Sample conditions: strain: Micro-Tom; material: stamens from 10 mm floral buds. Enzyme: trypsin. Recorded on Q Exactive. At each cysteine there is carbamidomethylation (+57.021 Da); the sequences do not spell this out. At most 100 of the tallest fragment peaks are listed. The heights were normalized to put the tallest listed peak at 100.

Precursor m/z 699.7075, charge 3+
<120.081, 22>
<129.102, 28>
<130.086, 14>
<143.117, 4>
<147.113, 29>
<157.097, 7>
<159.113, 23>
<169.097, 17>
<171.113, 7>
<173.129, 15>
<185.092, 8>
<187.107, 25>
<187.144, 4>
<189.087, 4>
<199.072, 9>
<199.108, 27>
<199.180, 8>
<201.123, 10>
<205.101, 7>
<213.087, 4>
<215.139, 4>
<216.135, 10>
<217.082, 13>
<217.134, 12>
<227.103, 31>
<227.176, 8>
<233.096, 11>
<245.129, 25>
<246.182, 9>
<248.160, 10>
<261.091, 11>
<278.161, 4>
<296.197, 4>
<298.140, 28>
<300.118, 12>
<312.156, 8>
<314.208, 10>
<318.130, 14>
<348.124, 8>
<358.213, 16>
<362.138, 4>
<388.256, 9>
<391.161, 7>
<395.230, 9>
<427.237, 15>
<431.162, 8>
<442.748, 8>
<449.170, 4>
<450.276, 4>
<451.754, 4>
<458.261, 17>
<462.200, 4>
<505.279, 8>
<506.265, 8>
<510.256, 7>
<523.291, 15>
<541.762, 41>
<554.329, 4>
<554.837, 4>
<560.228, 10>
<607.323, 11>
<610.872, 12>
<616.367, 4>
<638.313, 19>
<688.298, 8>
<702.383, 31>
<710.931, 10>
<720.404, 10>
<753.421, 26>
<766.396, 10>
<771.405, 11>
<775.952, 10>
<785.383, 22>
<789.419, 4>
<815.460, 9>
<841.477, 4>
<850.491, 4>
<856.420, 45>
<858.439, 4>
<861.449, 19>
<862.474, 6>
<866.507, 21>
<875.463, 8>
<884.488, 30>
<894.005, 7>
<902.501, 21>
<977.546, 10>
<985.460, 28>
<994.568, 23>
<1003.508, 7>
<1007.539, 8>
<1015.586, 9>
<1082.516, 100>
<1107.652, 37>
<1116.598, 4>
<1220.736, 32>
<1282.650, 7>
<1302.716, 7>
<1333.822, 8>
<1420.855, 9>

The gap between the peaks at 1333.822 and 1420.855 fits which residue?
The gap equals 87.033 and corresponds to serine (S), which has a residue mass of 87.032.

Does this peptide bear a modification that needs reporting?
The answer is no.

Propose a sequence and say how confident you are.
VSETMESIILQLHDIAAVK
Probability: 90%

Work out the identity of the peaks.
1107.652 = y10 | 1220.736 = y11 | 147.113 = y1 | 129.102 = y1-H2O | 298.140 = b3-H2O | 753.421 = y7 | 187.107 = b2 | 159.113 = y3++ | 994.568 = y9 | 866.507 = y8 | 169.097 = b2-H2O | 130.086 = y1-NH3 | 318.130 = internal-SET | 610.872 = y11++ | 300.118 = internal-SET-H2O | 710.931 = y13++ | 977.546 = y9-NH3 | 314.208 = internal-SII | 246.182 = y2 | 388.256 = y4 | 1420.855 = y13 | 1333.822 = y12 | 348.124 = internal-MES | 554.329 = y10++ | 449.170 = internal-SETM | 616.367 = y6 | 296.197 = internal-SII-H2O | 362.138 = internal-ETM
Looks chimeric with: SKELPFISLPEAFDQFTK (3+), giving 216.135 = b2 | 248.160 = y2 | 395.230 = y3 | 458.261 = b4 | 523.291 = y4 | 638.313 = y5 | 702.383 = b6 | 785.383 = y6 | 815.460 = b7 | 856.420 = y7 | 902.501 = b8 | 985.460 = y8 | 1015.586 = b9 | 1082.516 = y9